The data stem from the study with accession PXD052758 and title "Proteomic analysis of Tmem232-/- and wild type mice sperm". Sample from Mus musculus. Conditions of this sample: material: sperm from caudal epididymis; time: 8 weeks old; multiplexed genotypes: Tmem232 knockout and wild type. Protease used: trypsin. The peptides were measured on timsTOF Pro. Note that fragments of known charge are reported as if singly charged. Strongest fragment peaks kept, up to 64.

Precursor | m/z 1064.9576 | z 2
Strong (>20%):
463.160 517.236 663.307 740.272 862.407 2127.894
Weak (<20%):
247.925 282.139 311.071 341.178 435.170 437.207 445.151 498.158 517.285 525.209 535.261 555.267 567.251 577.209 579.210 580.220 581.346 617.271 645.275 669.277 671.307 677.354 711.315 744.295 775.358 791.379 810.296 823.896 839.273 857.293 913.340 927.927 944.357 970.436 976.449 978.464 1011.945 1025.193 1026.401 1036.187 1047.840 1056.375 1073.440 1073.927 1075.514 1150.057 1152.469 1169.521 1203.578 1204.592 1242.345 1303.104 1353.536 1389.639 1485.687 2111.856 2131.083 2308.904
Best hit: M[+15.9949]EWNYDAQVNAQQW[+15.9949]ADK
Posterior probability: 0.60
Other candidates: MEW[+15.9949]NYDAQVNAQQW[+15.9949]ADK (0.15)
Measured neutral mass: 2127.901 Da
Fragment annotation (top candidate): 435.17 -> a3, 445.15 -> b3-H2O, 463.16 -> b3, 517.24 -> y4-H2O, 577.21 -> b4, 663.31 -> y5, 740.27 -> b5, 791.38 -> y6, 862.41 -> y7, 976.45 -> y8, 1075.51 -> y9, 1203.58 -> y10, 1389.64 -> y12